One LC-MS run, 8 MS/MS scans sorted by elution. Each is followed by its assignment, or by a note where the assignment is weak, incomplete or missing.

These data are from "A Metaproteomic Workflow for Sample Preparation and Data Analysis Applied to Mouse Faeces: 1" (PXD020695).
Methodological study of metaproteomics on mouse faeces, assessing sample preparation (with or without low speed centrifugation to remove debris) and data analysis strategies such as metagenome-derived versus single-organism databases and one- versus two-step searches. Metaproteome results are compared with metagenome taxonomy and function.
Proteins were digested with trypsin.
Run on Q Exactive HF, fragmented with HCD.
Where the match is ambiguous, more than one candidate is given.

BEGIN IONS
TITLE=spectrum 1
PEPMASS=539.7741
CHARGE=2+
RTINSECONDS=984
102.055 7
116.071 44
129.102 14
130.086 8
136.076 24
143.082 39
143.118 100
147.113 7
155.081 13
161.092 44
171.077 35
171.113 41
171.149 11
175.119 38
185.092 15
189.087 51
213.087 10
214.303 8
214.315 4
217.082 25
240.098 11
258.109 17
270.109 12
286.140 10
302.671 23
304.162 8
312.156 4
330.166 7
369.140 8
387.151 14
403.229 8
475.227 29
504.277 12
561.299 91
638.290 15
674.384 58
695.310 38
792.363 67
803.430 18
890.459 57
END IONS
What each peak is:
175.119: y1+ +R
304.162: y2+ +E
403.229: y3+ +V
504.277: y4+ +T
561.299: y5+ +G
674.384: y6+ +L
803.430: y7+ +E
890.459: y8+ +S
189.087: b2+ +ST
171.077: b2-H2O+
258.109: b3-H2O+
387.151: b4-H2O+
161.092: a2+
143.118: LG-CO internal
171.113: LG internal
217.082: SE internal
312.156: SEL-H2O internal
330.166: SEL internal
102.055: immonium E
Peptide: STSELGTVER
Assignment confidence: 99%
Could also be: n/a
Precursor error: +3.2 ppm | Explained intensity: 61% | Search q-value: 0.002 | Order not shown by the fragments: S1-T2

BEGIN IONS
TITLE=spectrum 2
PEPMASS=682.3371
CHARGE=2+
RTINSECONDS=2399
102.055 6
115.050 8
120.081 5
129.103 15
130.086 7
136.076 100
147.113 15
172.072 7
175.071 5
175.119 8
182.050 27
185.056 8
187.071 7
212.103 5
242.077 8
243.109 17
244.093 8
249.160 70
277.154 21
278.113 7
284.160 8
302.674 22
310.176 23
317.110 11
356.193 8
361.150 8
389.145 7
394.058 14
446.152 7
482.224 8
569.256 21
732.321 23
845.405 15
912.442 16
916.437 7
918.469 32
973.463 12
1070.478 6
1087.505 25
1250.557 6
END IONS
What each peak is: no ion series assigned
Peptide: unknown

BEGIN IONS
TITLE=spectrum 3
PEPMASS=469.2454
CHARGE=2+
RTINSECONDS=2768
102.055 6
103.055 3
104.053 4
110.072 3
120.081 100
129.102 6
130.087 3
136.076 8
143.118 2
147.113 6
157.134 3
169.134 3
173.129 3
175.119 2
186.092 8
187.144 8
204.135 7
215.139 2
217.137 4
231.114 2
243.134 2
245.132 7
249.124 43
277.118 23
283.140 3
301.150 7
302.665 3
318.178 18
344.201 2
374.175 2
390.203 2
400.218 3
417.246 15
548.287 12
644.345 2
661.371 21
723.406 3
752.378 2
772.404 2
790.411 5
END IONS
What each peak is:
147.113: y1+ +K
204.135: y2+ +G
318.178: y3+ +N
417.246: y4+ +V
548.287: y5+ +M
661.371: y6+ +L
790.411: y7+ +E
277.118: b2+ +FE
390.203: b3+ +L
129.102: y1-H2O+
130.087: y1-NH3+
301.150: y3-NH3+
400.218: y4-NH3+
644.345: y6-NH3+
772.404: y7-H2O+
249.124: a2+
215.139: EL-CO internal
217.137: LM-CO internal
231.114: MV internal
243.134: EL internal
245.132: LM internal
344.201: LMV internal
374.175: ELM internal
102.055: immonium E
104.053: immonium M
120.081: immonium F
Peptide: FELMVNGK
Assignment confidence: 98%
Could also be: n/a
Precursor error: +2.5 ppm | Explained intensity: 85% | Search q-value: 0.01 | Order not shown by the fragments: none

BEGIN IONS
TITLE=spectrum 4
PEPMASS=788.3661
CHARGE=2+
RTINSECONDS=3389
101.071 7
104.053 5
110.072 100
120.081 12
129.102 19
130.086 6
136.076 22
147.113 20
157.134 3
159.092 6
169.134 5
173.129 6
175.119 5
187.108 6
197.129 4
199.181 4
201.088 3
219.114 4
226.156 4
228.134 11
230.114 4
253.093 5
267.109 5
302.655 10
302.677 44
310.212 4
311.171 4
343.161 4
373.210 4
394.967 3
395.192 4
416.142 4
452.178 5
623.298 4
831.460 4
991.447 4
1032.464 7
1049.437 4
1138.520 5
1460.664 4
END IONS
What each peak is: no ion series assigned
Peptide: not identified

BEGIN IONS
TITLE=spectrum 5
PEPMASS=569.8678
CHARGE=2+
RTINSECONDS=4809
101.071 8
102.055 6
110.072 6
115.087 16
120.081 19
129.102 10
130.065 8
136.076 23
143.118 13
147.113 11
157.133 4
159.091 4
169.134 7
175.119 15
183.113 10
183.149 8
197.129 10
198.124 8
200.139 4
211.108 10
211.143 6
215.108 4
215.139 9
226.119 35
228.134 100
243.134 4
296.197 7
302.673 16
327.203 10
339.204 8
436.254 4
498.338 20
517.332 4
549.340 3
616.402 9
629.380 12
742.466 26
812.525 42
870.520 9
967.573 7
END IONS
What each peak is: no ion series assigned
Peptide: no confident match

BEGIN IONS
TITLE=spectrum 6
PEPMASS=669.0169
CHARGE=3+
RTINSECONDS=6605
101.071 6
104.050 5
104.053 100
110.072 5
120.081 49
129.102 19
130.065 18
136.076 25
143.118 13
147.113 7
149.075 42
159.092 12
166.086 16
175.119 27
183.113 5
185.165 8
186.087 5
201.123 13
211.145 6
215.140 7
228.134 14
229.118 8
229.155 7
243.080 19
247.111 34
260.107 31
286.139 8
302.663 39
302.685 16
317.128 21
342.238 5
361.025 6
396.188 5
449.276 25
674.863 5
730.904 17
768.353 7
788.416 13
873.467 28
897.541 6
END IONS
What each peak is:
175.119: y1+ +R
897.541: y7+
449.276: y7++
730.904: y12++
788.416: y13++ +D
873.467: y15++ +GL
260.107: b2+ +MQ
317.128: b3+ +G
243.080: b2-NH3+
183.113: IS-H2O internal
186.087: QG internal
201.123: IS internal
229.118: LD internal
286.139: GLD internal
101.071: immonium Q
104.053: immonium M
120.081: immonium F
159.092: immonium W
Peptide: MQGLDISFTDIRPGWIR
Assignment confidence: 90%
Could also be: n/a
Precursor error: +1.9 ppm | Explained intensity: 56% | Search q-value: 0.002 | Order not shown by the fragments: M1-Q2, I6-D10, I11-I16

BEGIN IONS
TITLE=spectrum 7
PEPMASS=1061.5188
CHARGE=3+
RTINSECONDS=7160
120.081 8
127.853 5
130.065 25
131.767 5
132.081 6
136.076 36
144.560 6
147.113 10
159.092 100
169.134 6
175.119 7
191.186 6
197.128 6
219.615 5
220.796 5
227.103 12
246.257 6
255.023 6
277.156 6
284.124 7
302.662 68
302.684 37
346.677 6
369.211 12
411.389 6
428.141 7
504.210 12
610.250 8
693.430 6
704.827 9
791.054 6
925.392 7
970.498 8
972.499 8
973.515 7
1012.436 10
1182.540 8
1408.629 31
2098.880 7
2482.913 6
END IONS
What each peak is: no ion series assigned
Peptide: none found

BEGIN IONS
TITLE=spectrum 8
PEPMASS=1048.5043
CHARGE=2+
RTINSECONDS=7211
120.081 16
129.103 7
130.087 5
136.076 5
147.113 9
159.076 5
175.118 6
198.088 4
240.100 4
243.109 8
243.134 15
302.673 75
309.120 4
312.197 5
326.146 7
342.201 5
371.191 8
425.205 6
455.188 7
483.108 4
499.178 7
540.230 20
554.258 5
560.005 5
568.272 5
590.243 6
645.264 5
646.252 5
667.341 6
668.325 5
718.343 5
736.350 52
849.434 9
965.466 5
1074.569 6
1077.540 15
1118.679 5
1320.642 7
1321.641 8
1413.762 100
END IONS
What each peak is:
147.113: y1+ +K
425.205: y3+ +YD
540.230: y4+ +D
736.350: y6+ +PV
849.434: y7+ +L
1077.540: y9+ +ID
1320.642: y11+ +GW
159.076: b2+ +TG
129.103: y1-H2O+
130.087: y1-NH3+
718.343: y6-H2O+
499.178: b6-NH3+
645.264: b7-H2O+
646.252: b7-NH3+
243.109: AGN internal
342.201: IDL internal
590.243: PVDYD internal
120.081: immonium F
136.076: immonium Y
1321.641: y11+ isotope
Peptide: TGAGNDFLGWIDLPVDYDK
Assignment confidence: 90%
Could also be: n/a
Precursor error: +2.0 ppm | Explained intensity: 42% | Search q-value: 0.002 | Order not shown by the fragments: T1-G2, A3-L8, G9-W10, I11-D12, P14-V15, Y17-D18